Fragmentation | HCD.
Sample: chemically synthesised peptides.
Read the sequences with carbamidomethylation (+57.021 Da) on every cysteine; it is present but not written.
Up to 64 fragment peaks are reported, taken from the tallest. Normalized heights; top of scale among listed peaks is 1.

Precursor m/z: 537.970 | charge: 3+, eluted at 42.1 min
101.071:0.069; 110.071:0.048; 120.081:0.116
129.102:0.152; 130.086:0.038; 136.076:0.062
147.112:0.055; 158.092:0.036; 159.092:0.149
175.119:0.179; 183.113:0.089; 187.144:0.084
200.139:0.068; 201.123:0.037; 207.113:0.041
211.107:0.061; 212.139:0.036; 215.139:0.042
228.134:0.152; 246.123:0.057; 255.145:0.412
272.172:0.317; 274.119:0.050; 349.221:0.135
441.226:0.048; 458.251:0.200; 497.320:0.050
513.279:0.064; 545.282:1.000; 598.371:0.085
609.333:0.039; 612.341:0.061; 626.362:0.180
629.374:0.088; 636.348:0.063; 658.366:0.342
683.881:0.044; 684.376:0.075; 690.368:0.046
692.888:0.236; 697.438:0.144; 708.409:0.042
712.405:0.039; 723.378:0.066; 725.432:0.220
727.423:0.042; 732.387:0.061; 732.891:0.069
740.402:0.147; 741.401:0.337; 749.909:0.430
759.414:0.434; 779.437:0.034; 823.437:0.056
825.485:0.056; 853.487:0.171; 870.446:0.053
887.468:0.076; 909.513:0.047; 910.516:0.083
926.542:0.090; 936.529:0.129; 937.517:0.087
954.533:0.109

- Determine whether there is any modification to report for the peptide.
  No.

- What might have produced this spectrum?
  INLREVQTLSWPR (confidence 0.99)

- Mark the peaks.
  101.07 → imm. Q
158.09 → y1-NH3
159.09 → imm. W
175.12 → y1
183.11 → LS-H2O internal
187.14 → TL-CO internal
200.14 → a2
201.12 → LS internal
211.11 → b2-NH3
215.14 → TL internal
228.13 → b2
246.12 → SW-CO internal
255.15 → y2-NH3
272.17 → y2
274.12 → SW internal
441.23 → y3-NH3
458.25 → y3
497.32 → b4
513.28 → NLRE internal
545.28 → y4
598.37 → a5
609.33 → b5-NH3
626.36 → b5
636.35 → y10++
658.37 → y5
683.88 → y11-H2O++
684.38 → y11-NH3++
692.89 → y11++
697.44 → a6
708.41 → b6-NH3
725.43 → b6
741.40 → y6-H2O
749.91 → y12++
759.41 → y6
853.49 → b7
870.45 → y7-NH3
887.47 → y7
926.54 → a8
936.53 → b8-H2O
937.52 → b8-NH3
954.53 → b8

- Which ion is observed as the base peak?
  The m/z 545.282 peak is y4, meaning the last 4 residues (SWPR), charge 1+.